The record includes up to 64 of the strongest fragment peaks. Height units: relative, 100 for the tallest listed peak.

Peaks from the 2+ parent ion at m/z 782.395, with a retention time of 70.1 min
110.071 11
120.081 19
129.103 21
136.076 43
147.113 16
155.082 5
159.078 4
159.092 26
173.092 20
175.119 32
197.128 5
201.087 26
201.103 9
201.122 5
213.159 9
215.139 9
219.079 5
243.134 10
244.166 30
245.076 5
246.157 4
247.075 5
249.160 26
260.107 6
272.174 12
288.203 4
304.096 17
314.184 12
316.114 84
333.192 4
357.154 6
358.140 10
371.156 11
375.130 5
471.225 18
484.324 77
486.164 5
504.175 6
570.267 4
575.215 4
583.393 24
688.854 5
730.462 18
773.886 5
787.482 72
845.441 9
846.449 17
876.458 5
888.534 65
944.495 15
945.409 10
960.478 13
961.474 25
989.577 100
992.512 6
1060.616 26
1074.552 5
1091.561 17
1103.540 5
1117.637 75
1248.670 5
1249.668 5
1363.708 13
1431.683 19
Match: AEDMGATTGFVPVLR 99%
Modified residues: none; Elemental formula: C68H110N18O22S; Explained intensity: 62%; Bond coverage: 12 of 14; Observed mass: 1562.775 Da; Residues whose order the peaks leave open: A1-E2, P12-V13
Peaks accounted for: [(120.081, "F immonium"), (159.078, "TG internal"), (173.092, "a2"), (175.119, "y1"), (197.128, "VP internal"), (201.087, "b2"), (213.159, "VL internal"), (219.079, "DM-CO internal"), (245.076, "ED internal"), (247.075, "DM internal"), (260.107, "MGA internal"), (288.203, "y2"), (304.096, "DMG internal"), (316.114, "b3"), (484.324, "y4"), (486.164, "b5-H2O"), (504.175, "b5"), (575.215, "b6"), (583.393, "y5"), (730.462, "y6"), (773.886, "parent-NH3++"), (787.482, "y7"), (888.534, "y8"), (989.577, "y9"), (1060.616, "y10"), (1117.637, "y11"), (1248.670, "y12"), (1249.668, "y12 isotope"), (1363.708, "y13")]

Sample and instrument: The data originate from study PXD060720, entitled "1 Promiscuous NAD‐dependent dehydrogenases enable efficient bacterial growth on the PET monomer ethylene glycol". The biological source of the sample is Paracoccus denitrificans SD1. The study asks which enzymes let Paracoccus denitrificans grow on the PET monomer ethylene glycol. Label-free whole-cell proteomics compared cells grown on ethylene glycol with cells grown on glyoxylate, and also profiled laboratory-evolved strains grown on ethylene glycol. Experimental condition: material: cells. The protease used was trypsin. The spectra come from Orbitrap Exploris 480, and fragmentation was by HCD.